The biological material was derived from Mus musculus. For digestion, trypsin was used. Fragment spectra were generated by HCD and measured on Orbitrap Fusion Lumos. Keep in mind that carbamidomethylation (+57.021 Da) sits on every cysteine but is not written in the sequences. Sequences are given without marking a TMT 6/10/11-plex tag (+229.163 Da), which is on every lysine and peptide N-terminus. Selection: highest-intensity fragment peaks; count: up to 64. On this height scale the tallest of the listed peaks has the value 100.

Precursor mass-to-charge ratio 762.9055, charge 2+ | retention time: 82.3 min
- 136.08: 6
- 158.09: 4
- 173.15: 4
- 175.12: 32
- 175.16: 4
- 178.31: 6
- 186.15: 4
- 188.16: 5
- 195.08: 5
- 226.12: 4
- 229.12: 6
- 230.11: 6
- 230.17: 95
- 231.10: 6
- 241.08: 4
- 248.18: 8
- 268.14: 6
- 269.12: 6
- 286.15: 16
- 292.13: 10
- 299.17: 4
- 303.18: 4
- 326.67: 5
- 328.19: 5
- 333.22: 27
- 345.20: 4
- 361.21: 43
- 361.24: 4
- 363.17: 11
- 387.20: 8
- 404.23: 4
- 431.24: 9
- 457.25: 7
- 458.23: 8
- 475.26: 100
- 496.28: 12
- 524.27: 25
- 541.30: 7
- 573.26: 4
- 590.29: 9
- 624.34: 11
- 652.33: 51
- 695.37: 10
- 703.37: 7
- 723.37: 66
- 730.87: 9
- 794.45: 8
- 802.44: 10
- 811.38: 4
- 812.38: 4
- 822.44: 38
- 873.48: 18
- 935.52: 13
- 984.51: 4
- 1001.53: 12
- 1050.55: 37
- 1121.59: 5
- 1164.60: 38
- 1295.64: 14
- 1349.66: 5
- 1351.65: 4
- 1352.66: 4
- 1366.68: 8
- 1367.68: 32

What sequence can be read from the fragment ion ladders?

With m/z 762.9055 and charge 2+, the precursor has a neutral mass of 1523.796 Da.

y series read C-terminus first; origin at water plus a proton (19.018):
y1 175.12: +156.10 = R
y2 303.18: +128.06 = Q
y3 404.23: +101.05 = T
y4 475.26: +71.03 = A
y5 590.29: +115.03 = D
y6 703.37: +113.08 = L/I
y7 802.44: +99.07 = V
y8 873.48: +71.04 = A
y9 1001.53: +128.05 = Q
y10 1164.60: +163.07 = Y
Spacing between the final y ion and MH+: 360.20 = M with the terminal +229.16

b ions: N-terminus first, starting mass one proton (1.007):
b1 361.21: +360.20 = M with the terminal +229.16
b2 524.27: +163.06 = Y
b3 652.33: +128.06 = Q
b4 723.37: +71.04 = A
b5 822.44: +99.07 = V
b6 935.52: +113.08 = L/I
b7 1050.55: +115.03 = D
b8 1121.59: +71.04 = A
Step from the last b ion to MH+ less water: 385.20 = a stretch that the mass alone does not identify

matched_peptide = MYQAVLDATQR; calculated_mass = 1523.797 Da. These steps cannot tell L from I.

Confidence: very high, 99%
Peak identities:
136.08,imm. Y
158.09,y1-NH3
175.12,y1
229.12,internal LD
230.11,internal TQ
230.17,whole tag
286.15,y2-NH3
292.13,internal YQ
299.17,internal QAV
303.18,y2
328.19,internal VLD
333.22,a1
361.21,b1
363.17,internal YQA
387.20,y3-NH3
404.23,y3
457.25,y4-H2O
458.23,y4-NH3
475.26,y4
496.28,a2
524.27,b2
573.26,y5-NH3
590.29,y5
624.34,a3
652.33,b3
695.37,a4
703.37,y6
723.37,b4
794.45,a5
802.44,y7
822.44,b5
873.48,y8
935.52,b6
984.51,y9-NH3
1001.53,y9
1050.55,b7
1121.59,b8
1164.60,y10